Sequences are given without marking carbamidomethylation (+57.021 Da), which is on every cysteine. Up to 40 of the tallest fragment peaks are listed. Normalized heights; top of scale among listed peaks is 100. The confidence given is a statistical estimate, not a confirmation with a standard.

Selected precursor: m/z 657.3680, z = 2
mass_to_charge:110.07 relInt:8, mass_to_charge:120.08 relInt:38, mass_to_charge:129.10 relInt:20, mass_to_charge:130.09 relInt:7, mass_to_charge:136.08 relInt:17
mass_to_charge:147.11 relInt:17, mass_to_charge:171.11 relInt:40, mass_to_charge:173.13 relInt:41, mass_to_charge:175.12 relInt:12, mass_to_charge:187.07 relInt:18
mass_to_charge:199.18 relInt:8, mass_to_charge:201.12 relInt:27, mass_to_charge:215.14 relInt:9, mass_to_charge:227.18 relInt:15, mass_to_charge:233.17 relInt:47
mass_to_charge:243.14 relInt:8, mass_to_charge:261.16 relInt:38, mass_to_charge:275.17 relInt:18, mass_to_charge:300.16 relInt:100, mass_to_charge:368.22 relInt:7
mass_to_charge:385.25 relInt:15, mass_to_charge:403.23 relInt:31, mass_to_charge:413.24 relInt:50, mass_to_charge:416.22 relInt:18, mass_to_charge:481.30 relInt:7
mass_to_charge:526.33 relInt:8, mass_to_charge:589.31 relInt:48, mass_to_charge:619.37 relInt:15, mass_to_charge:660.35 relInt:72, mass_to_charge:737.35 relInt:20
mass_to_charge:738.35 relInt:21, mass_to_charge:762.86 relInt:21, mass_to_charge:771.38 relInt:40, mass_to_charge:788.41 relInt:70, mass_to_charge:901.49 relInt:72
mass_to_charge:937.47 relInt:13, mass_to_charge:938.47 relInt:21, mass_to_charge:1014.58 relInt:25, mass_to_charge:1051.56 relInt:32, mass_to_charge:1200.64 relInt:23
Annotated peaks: {"300.16": "b3", "660.35": "y7", "901.49": "y9", "788.41": "y8", "413.24": "b4", "589.31": "y6", "771.38": "y8-NH3", "171.11": "b2", "403.23": "y5", "201.12": "y2-NH3", "1014.58": "y10", "1200.64": "y12", "129.10": "y1-H2O", "187.07": "int(GE)", "275.17": "y3", "147.11": "y1", "385.25": "a4", "227.18": "int(LL)", "215.14": "int(EL-CO)", "526.33": "b5", "243.14": "int(EL)", "199.18": "int(LL-CO)", "130.09": "y1-NH3"}
Best hit: LGELLQAWGAGAK
Confidence in the match: 0.99
Could also be: n/a
PTMs: none | Chemical formula: C60H96N16O17 | Share of listed intensity explained: 66% | Cleavages seen: 10 of 12 | Protein match: Coiled-coil domain-containing protein 22 (CCDC22, O60826) | Protein positions: 272-284 | Species: Homo sapiens | Residues the ladder does not order: G9-A10, G11-A12

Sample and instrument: Sample from Homo sapiens. Fragmentation method: HCD.